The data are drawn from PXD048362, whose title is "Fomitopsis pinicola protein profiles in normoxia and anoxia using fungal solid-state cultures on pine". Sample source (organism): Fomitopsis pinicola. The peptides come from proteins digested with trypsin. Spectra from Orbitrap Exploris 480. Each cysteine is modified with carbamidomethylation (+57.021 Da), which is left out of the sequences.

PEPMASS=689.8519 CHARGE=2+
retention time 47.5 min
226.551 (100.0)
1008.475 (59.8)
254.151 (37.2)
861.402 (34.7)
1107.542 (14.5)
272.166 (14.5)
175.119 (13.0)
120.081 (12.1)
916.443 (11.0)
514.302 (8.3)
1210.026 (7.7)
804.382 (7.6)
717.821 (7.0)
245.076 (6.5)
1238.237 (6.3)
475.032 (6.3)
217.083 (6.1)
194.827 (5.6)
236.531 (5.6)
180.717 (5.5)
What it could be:
- GTIVFGGQVDTER	probable
PTMs: none; Calculated monoisotopic mass: 1377.6888 Da; Precursor mass error: +0.3 ppm; Explained intensity: 50%; Observed mass: 1377.689 Da; Order not fixed by the main ion series: G1-I3, G7-E12
Fragment matches:
120.08 → F immonium
175.12 → y1
217.08 → int(DT)
254.15 → b3-H2O
804.38 → y7
861.40 → y8
1008.48 → y9
1107.54 → y10